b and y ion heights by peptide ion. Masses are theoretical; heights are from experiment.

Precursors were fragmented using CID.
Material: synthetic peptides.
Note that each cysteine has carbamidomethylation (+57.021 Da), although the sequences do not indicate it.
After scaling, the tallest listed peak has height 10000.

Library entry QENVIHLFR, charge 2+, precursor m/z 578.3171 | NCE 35
322.187 -- 3333 "y2"
435.271 -- 3333 "y3"
449.767 -- 3333 "y7++"
471.220 -- 1666 "b4"
572.330 -- 10000 "y4"
685.414 -- 6665 "y5"
898.526 -- 5000 "y7"

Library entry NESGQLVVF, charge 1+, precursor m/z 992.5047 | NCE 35
331.125 -- 200 "b3"
477.307 -- 100 "y4"
516.205 -- 600 "b5"
629.289 -- 1700 "b6"
662.387 -- 200 "y6"
728.357 -- 9800 "b7"
749.419 -- 600 "y7"
827.426 -- 10000 "b8"
878.462 -- 200 "y8"

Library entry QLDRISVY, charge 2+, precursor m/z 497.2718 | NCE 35
182.081 -- 9390 "y1"
242.150 -- 816 "b2"
281.150 -- 3877 "y2"
357.177 -- 1224 "b3"
368.182 -- 816 "y3"
406.735 -- 5918 "b7++"
481.266 -- 408 "y4"
513.278 -- 612 "b4"
626.362 -- 1632 "b5"
637.367 -- 2041 "y5"
713.394 -- 3469 "b6"
752.394 -- 4897 "y6"
812.462 -- 10000 "b7"
865.478 -- 204 "y7"

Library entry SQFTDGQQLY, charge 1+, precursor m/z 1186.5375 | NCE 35
423.224 -- 100 "y3"
464.214 -- 100 "b4"
551.282 -- 200 "y4"
579.241 -- 500 "b5"
608.304 -- 500 "y5"
636.262 -- 200 "b6"
723.331 -- 400 "y6"
764.321 -- 1801 "b7"
824.378 -- 1000 "y7"
892.380 -- 3301 "b8"
971.447 -- 3000 "y8"
1005.464 -- 10000 "b9"

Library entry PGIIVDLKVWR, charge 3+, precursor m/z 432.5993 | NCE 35
155.081 -- 300 "b2"
268.166 -- 300 "b3"
294.684 -- 400 "y4++"
351.227 -- 10000 "y5++"
361.198 -- 300 "y2"
381.250 -- 300 "b4"
408.740 -- 100 "y6++"
458.274 -- 300 "y7++"
460.267 -- 1801 "y3"
480.318 -- 200 "b5"
514.816 -- 1000 "y8++"
571.358 -- 1000 "y9++"
588.362 -- 200 "y4"
595.345 -- 3401 "b6"
599.869 -- 1500 "y10++"

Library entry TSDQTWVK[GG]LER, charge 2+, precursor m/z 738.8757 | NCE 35
304.162 -- 2600 "y2"
379.730 -- 200 "y5++"
417.246 -- 3999 "y3"
432.173 -- 1100 "b4"
472.769 -- 800 "y6++"
523.293 -- 300 "y7++"
530.757 -- 400 "b8++"
533.220 -- 1300 "b5"
587.322 -- 1700 "y8++"
644.836 -- 4199 "y9++"
651.820 -- 700 "b10++"
659.383 -- 10000 "y4"
688.352 -- 1500 "y10++"
719.299 -- 2000 "b6"
758.452 -- 7900 "y5"
818.368 -- 2800 "b7"
944.531 -- 8101 "y6"
1045.579 -- 4199 "y7"
1060.506 -- 2100 "b8"
1173.637 -- 1300 "y8"
1288.664 -- 300 "y9"
1302.632 -- 1600 "b10"

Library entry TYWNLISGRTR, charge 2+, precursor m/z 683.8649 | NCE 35
265.118 -- 1428 "b2"
276.167 -- 1428 "y2"
345.206 -- 536 "y6++"
401.748 -- 1250 "y7++"
432.268 -- 536 "y3"
451.198 -- 1250 "b3"
458.770 -- 1428 "y8++"
489.289 -- 1786 "y4"
546.285 -- 536 "b9++"
551.809 -- 10000 "y9++"
565.241 -- 3035 "b4"
576.321 -- 5356 "y5"
596.809 -- 357 "b10++"
633.341 -- 4822 "y10++"
678.325 -- 357 "b5"
689.405 -- 1250 "y6"
791.409 -- 893 "b6"
802.489 -- 1964 "y7"
878.441 -- 357 "b7"
916.532 -- 2500 "y8"
1091.563 -- 2856 "b9"
1102.612 -- 1250 "y9"
1192.611 -- 2856 "b10"